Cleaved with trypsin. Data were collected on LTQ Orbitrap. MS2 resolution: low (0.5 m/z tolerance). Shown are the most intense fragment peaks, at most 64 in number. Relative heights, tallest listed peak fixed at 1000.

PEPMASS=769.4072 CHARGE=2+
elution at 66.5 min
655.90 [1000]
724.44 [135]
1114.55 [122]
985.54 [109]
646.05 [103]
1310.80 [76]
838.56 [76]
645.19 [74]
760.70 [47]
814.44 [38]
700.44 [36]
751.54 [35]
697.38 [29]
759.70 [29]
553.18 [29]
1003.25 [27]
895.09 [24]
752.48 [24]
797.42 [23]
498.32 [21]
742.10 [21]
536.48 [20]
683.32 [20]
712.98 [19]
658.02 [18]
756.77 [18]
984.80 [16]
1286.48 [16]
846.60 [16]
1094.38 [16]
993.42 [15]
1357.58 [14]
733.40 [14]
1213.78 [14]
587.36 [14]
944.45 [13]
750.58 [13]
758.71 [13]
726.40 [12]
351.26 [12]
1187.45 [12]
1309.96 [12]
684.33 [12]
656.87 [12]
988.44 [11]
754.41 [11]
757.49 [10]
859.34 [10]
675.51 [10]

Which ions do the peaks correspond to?
351.26 y(3) +VAR(+6), 498.32 y(4) +F, 724.44 y(6) +PE, 838.56 y(7) +N, 985.54 y(8) +F, 1114.55 y(9) +E, 1310.80 y(11) +PV, 655.90 y(11)++, 553.18 b(5), 700.44 b(6) +F, 814.44 b(7) +N, 536.48 b(5)-NH3, 683.32 b(6)-NH3, 797.42 b(7)-NH3, 684.33 b(6)-NH3 isotope

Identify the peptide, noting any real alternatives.
INPVEFNPEFVAR(+6) (99%)

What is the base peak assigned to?
m/z 655.90 is assigned as y(11)++, that is, the last 11 residues (PVEFNPEFVAR), charge 2+.

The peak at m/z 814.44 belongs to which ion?
m/z 814.44 = b(7); the first 7 residues (INPVEFN), charge 1+.

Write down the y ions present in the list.
y3, y4, y6, y7, y8, y9 and y11.

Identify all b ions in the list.
b5, b6 and b7.